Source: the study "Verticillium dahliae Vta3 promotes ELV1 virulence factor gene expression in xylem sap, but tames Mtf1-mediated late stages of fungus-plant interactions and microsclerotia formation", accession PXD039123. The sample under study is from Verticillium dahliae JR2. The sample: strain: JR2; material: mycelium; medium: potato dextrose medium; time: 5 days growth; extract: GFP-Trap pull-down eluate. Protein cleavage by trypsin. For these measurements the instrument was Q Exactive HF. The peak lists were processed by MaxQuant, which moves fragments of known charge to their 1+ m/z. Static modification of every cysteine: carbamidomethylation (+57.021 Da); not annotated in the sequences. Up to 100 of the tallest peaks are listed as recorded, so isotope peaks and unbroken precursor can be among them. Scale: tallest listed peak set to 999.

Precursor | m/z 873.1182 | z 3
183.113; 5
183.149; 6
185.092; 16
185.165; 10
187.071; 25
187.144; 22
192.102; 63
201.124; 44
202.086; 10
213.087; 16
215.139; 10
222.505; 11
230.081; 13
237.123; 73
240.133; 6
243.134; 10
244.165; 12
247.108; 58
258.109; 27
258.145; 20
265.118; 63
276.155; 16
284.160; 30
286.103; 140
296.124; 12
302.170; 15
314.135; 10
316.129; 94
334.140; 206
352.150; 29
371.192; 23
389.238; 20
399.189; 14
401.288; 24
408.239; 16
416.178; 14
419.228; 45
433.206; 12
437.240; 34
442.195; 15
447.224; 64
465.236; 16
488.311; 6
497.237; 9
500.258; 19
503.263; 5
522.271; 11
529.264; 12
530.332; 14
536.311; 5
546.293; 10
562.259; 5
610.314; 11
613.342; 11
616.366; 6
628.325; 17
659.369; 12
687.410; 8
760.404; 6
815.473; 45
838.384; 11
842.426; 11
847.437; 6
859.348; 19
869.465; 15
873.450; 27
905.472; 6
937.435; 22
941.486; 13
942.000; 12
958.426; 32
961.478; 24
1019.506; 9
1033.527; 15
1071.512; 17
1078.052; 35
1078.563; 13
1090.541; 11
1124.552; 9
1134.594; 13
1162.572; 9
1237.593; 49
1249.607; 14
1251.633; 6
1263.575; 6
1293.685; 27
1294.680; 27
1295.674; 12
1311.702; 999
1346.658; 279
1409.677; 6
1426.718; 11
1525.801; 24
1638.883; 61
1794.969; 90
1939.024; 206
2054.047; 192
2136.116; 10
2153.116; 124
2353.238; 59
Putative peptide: YTSIVDGSGVIVDPNGLDREELLR - 99%
Modified residues: none
Matched intensity: 65%
Bonds covered: 14 of 23
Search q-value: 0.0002
Observed mass: 2616.333 Da
Stretches of unproven order: Y1-T2, G7-S8, G9-V10, P14-D18, L22-R24
Annotated peaks:
mz,ion
183.113,int. SI-H2O
185.092,int. DP-CO
201.124,int. SI
213.087,int. DP
215.139,int. EL-CO
237.123,a2
243.134,int. EL
247.108,b2-H2O
265.118,b2
284.160,int. TSI-H2O
302.170,int. TSI
334.140,b3-H2O
352.150,b3
401.288,y3
408.239,y6++
437.240,a4
447.224,b4-H2O
465.236,b4
497.237,int. PNGLD
530.332,y4
546.293,b5-H2O
659.369,y5
815.473,y6
1293.685,y11-H2O
1294.680,y11-H2O iso1
1295.674,y11-H2O iso2
1311.702,y11
1426.718,y12
1525.801,y13
1638.883,y14
1794.969,y16
1939.024,y18
2054.047,y19
2136.116,y20-NH3
2153.116,y20
2353.238,y22